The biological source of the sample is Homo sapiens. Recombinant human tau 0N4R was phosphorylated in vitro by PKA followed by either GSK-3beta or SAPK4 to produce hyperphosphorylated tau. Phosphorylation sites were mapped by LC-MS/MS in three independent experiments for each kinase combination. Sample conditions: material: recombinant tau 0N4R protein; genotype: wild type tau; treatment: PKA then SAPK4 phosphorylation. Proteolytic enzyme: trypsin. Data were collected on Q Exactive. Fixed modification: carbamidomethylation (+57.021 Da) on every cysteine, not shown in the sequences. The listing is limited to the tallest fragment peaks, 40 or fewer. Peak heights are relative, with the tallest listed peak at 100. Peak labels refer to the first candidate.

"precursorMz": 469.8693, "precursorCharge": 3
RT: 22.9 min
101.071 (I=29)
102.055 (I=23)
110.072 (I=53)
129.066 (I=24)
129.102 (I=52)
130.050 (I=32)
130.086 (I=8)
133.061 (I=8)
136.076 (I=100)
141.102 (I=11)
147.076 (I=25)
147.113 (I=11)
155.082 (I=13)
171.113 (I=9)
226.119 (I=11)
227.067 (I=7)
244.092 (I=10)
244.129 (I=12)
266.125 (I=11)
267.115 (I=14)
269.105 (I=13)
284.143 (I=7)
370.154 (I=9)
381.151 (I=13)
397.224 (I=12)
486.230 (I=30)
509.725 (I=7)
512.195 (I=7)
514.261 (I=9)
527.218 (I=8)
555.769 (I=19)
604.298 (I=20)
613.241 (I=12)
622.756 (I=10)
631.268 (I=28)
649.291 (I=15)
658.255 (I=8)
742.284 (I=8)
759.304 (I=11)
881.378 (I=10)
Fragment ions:
  147.08 y1 +Q
  527.22 y4 +HQD
  658.26 y5 +M
  759.30 y6 +T
  244.13 b2 +KD
  486.23 b5 +QGG
  649.29 b6 +Y
  881.38 b8 +TM
  509.73 b9++ +H
  631.27 b11++ +QD
  129.07 y1-H2O
  130.05 y1-NH3
  244.09 y2-H2O
  742.28 y6-NH3
  226.12 b2-H2O
  622.76 b11-NH3++
  266.13 internal-HQ
  269.11 internal-MH
  370.15 internal-TMH
  381.15 internal-HQD
  101.07 immonium Q
  110.07 immonium H
  136.08 immonium Y
Putative peptide: KDQGGYTMHQDQ
Match confidence: 0.99
Chemical formula: C57H86N18O22S; Calculated mass: 1406.5885 Da; Share of listed intensity explained: 66%; Bond coverage: 7 of 11; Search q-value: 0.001; Protein match: Microtubule-associated protein tau (MAPT, P10636); Location: 24-35; Measured neutral mass: 1406.586 Da; Order not fixed by the main ion series: K1-D2, Q3-G5, Q10-D11